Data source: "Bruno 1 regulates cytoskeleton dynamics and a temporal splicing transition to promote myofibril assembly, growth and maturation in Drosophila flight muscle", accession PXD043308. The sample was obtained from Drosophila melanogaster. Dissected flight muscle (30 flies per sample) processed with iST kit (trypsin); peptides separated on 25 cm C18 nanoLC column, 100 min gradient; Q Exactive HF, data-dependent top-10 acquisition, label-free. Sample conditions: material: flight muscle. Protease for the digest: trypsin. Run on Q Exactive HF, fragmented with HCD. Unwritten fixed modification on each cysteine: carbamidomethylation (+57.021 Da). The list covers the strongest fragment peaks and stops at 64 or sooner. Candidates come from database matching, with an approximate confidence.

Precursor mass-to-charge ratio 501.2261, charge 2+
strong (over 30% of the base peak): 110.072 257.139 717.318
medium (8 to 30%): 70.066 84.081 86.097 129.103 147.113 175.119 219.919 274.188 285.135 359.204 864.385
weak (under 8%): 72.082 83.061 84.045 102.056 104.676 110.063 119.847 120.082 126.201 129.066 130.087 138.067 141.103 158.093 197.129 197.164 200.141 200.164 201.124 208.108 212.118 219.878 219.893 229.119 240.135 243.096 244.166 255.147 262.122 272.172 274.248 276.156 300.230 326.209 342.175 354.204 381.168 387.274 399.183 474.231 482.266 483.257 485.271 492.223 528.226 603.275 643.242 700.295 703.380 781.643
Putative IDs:
  HFNEDSPR [confident]
Modifications: none
Chemical formula: C42H60N14O15
Error: +1.4 ppm
Intensity explained: 65%
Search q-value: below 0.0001
Source protein: Serine/threonine-protein phosphatase 4 regulatory subunit 2 (PPP4R2r, Q9W2U4)
Residues: 63-70
Stretches of unproven order: none
Ion assignments:
mz,ion
175.119,y1
272.172,y2
359.204,y3
474.231,y4
603.275,y5
717.318,y6
864.385,y7
285.135,b2
399.183,b3
528.226,b4
643.242,b5
158.093,y1-NH3
255.147,y2-NH3
342.175,y3-NH3
700.295,y6-NH3
381.168,b3-H2O
257.139,a2
492.223,precursor-H2O++
70.066,immonium P
84.045,immonium E-H2O
102.056,immonium E
110.072,immonium H
120.082,immonium F